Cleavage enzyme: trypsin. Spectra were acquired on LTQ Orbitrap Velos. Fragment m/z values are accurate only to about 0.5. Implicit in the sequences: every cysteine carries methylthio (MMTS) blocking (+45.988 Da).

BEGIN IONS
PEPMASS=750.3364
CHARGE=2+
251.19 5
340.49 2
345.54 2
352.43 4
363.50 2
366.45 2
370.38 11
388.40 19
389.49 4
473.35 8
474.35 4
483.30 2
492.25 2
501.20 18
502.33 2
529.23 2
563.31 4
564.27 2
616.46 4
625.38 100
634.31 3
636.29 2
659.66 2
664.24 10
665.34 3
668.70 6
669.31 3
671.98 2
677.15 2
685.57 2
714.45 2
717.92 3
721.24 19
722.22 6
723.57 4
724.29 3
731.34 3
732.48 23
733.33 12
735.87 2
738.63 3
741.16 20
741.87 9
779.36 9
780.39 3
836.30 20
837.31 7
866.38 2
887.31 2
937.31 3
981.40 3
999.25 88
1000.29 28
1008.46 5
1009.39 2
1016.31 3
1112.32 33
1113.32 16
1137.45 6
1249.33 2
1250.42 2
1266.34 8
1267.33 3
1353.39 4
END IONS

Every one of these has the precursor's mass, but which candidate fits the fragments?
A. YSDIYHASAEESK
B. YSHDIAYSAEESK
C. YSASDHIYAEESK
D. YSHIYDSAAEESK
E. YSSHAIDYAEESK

D; YSHIYDSAAEESK. Matched b and y ions: 16 for A, 16 for B, 13 for C, 23 for D and 14 for E.

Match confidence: 99%
Peak identities:
m/z 625.38: y11(2+)
m/z 999.25: y9
m/z 1112.32: y10
m/z 1000.29: y9 iso1
m/z 836.30: y8
m/z 741.16: prec-18(2+)
m/z 388.40: b3
m/z 721.24: y7
m/z 501.20: b4
m/z 1113.32: y10 iso1
m/z 664.24: b5
m/z 779.36: b6
m/z 1266.34: b11
m/z 473.35: a4
m/z 837.31: y8 iso1
m/z 722.22: y7 iso1
m/z 1137.45: b10
m/z 251.19: b2
m/z 1008.46: b9
m/z 389.49: b3 iso1
m/z 563.31: y5
m/z 1353.39: b12
m/z 1267.33: b11 iso1
m/z 937.31: b8
m/z 634.31: y6
m/z 981.40: y9-18
m/z 665.34: b5 iso1
m/z 780.39: b6 iso1
m/z 502.33: b4 iso1
m/z 866.38: b7
m/z 636.29: a5
m/z 1009.39: b9 iso1
m/z 492.25: y4
m/z 483.30: b4-18